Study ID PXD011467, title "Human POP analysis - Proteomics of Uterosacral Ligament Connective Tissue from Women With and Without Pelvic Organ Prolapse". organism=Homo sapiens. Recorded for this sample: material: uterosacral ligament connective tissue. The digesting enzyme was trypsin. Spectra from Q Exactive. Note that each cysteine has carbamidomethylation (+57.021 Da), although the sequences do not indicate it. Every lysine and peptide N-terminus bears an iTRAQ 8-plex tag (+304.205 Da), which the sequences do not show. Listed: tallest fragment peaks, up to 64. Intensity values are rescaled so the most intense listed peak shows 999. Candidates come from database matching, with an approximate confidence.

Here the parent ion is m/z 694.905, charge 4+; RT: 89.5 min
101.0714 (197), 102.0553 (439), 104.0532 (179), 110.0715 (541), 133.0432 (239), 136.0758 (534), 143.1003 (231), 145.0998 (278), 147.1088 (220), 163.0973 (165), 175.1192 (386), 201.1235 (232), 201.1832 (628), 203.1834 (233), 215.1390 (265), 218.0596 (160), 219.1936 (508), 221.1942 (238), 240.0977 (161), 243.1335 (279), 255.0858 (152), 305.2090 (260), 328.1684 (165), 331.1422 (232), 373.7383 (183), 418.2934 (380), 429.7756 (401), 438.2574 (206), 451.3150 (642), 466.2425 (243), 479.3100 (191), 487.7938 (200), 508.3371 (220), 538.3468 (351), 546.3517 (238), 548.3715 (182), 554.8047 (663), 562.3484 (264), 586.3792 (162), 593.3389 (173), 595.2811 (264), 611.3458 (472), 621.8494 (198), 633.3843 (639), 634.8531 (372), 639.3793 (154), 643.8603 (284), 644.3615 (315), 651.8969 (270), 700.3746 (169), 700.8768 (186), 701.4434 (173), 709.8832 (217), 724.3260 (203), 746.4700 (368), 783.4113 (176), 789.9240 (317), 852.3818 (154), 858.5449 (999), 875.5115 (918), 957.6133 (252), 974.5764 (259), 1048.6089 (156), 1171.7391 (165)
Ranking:
  SIGALEVACGIVMTLVPGRPK (very high)
Formula: C109[13C]14H214N32[15N]2O33S2
Theoretical neutral mass: 2775.5964 Da
Intensity explained: 35%
Cleavages seen: 11 of 20
Source protein: Novel acetylcholine receptor chaperone (TMEM35A, Q53FP2)
Residues: 67-87
Organism: Homo sapiens
Order taken from the database: S1-G3, A8-V12, T14-L15, P17-R19
What each peak is: 102.0553 is E immonium, 104.0532 is M immonium, 133.0432 is C(cam) immonium, 331.1422 is int(VAC), 429.7756 is y5^2, 451.3150 is y1, 479.3100 is y6^2, 548.3715 is y2, 562.3484 is b3, 586.3792 is y8^2, 633.3843 is b4, 651.8969 is y9^2, 746.4700 is b5, 858.5449 is y5, 875.5115 is b6, 957.6133 is y6, 974.5764 is b7, 1171.7391 is y8
Probable co-eluting peptide: LQQLFNHTMFILEQEEYQR/4 at m/z 693.61, with 175.1192 is y1, 466.2425 is y3, 546.3517 is b2, 595.2811 is y4, 724.3260 is y5, 852.3818 is y6, 1048.6089 is b6